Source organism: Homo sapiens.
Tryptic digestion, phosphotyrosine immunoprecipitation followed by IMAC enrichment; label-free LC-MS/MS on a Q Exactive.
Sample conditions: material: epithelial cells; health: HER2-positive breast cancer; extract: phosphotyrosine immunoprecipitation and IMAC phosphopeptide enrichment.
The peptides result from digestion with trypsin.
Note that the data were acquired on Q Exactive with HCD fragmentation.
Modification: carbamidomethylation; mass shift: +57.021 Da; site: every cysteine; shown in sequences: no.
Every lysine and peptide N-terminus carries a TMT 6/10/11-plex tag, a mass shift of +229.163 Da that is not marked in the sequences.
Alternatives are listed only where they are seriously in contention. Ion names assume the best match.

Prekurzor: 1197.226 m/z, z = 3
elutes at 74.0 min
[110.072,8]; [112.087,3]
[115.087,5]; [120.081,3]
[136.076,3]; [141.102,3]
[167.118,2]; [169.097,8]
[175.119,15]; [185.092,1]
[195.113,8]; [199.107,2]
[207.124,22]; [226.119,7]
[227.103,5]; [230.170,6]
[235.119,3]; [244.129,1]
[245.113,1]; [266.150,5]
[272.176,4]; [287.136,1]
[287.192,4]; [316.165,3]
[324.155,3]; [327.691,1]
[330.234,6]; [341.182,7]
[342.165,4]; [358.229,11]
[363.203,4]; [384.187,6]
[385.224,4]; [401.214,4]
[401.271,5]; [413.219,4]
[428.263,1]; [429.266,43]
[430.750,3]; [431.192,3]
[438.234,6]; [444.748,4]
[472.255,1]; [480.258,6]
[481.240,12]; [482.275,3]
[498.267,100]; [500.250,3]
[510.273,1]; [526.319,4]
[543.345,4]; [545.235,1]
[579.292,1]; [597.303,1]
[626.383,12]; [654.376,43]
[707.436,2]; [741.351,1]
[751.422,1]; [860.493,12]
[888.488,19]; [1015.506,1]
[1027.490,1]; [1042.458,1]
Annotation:
mz,ion
110.072,immonium H
112.087,immonium R-NH3
136.076,immonium Y
175.119,y1
230.170,intact tag
324.155,int PEP
384.187,y3-NH3
401.214,y3
480.258,y4-H2O
481.240,y4-NH3
498.267,y4
545.235,y9-H2O^2
741.351,y6
1027.490,y17^2
Proposed sequence: ESGNALDYQEEAGRPLRETHHNDQDPEPR
Estimated probability: 60%
Measured neutral mass: 3588.656 Da